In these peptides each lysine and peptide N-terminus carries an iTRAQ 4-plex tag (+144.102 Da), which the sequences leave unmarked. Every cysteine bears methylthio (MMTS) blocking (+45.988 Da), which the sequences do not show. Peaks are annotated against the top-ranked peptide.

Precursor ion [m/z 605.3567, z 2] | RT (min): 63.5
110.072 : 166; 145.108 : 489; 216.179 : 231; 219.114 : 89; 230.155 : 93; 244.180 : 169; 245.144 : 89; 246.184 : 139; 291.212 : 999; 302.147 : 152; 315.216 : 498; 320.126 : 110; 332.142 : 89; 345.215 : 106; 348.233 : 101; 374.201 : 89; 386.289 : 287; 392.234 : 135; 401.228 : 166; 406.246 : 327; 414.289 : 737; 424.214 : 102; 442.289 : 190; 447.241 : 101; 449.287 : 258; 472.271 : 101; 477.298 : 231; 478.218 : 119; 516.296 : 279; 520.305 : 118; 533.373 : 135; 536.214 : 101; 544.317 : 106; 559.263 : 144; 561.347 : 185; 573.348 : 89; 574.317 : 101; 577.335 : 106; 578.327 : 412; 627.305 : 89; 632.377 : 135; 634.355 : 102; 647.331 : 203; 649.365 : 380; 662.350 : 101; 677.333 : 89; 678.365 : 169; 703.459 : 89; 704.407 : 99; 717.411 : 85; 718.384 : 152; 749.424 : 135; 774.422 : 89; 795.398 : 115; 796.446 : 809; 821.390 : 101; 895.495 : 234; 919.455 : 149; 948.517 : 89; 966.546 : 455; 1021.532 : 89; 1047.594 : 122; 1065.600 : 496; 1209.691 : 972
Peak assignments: 291.212 y(1), 406.246 y(2), 578.327 y(4), 649.365 y(5), 796.446 y(6), 895.495 y(7), 966.546 y(8), 244.180 b(1), 315.216 b(2), 414.289 b(3), 561.347 b(4), 632.377 b(5), 948.517 y(8)-18, 216.179 a(1), 386.289 a(3), 219.114 internal FA, 145.108 tag ion
Best candidate: VAVFATADK
Probability correct: 99%
Mods: only the fixed ones | Chemical formula: C50[13C]6H92N12[15N]2O15 | Precursor mass error: -1.7 ppm | Intensity explained: 48% | From protein: Large ribosomal subunit protein uL1 (rplA, B5ELW9) | Position in protein: 75-83 | Organism: Acidithiobacillus ferrooxidans | Observed mass: 1208.699 Da | Order not shown by the fragments: T6-A7

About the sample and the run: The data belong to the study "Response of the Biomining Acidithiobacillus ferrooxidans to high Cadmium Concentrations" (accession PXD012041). This one is from Acidithiobacillus ferrooxidans ATCC 53993. Sample details: strain: ATCC 53993; material: cells; itraq mix: control (114), adapted to 100 mM CdSO4 (115), 60 min shock in 75 mM CdSO4 (116). Digestion protease: trypsin. The measurements were made on TripleTOF 5600.